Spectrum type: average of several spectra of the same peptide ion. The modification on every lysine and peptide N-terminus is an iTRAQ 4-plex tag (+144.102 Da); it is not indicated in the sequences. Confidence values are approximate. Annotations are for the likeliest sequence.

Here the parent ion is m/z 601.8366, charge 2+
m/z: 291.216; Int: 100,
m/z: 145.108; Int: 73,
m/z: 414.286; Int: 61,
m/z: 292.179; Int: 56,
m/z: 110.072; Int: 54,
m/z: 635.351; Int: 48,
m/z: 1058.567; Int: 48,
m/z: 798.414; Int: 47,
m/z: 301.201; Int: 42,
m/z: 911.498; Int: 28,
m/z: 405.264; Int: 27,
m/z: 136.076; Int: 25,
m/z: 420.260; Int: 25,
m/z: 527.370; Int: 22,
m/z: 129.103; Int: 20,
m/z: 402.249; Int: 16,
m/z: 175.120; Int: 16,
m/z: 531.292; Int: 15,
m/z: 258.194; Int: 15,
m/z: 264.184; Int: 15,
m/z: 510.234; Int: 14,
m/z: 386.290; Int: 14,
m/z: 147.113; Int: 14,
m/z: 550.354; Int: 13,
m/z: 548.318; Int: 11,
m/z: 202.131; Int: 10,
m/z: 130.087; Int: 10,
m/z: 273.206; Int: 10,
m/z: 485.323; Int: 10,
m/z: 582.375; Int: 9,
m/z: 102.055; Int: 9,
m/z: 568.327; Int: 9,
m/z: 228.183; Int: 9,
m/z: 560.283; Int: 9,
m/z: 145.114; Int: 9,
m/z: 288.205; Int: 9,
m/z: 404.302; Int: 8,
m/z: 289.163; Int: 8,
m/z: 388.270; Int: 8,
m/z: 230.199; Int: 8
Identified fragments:
291.216  y1 +K
420.260  y2 +E
548.318  y3 +Q
635.351  y4 +S
798.414  y5 +Y
911.498  y6 +I
292.179  b1 +F
405.264  b2 +I
568.327  b3 +Y
273.206  y1-H2O
402.249  y2-H2O
531.292  y3-NH3
264.184  a1
102.055  imm(E)
136.076  imm(Y)
145.108  cleaved tag
Sequences that fit:
  FIYSQEK: confident, 99%
Calculated monoisotopic mass: 1201.6587 Da | Intensity explained: 54% | Residues the ladder does not order: none

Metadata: organism=Plasmodium falciparum. Ions fragmented via HCD.